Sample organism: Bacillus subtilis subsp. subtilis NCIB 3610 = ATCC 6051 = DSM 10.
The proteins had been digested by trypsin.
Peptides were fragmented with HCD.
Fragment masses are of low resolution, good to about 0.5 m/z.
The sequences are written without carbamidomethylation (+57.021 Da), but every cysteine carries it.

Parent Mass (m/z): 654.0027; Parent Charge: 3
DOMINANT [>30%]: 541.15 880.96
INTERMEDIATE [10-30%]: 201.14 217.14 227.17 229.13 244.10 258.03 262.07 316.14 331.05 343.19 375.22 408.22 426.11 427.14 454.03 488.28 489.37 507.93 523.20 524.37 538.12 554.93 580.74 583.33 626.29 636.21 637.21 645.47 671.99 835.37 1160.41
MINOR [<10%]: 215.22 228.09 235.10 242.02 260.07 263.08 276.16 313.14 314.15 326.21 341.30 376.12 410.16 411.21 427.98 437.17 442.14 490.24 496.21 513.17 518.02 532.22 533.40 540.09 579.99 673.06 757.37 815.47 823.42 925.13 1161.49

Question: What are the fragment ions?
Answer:
- y2 +DK, 262.07
- y3 +I, 375.22
- y4 +L, 488.28
- y7 +YAL, 835.37
- y12(2+), 757.37
- y13(2+) +M, 823.42
- b2 +TV, 201.14
- b3 +D, 316.14
- y2-18, 244.10
- y5-18, 583.33

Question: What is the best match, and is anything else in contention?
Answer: TVDMDRYPFYALLIDK 99%

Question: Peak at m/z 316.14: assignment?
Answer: mz=316.14; ion=b3; description=the first 3 residues (TVD), charge 1+

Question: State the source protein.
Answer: Uncharacterized protein YhaI (yhaI, O07517), residues 21 to 36.

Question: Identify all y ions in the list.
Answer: y2, y3, y4, y7, y12 and y13.

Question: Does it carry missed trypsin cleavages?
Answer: Yes: after R6 (1 in all).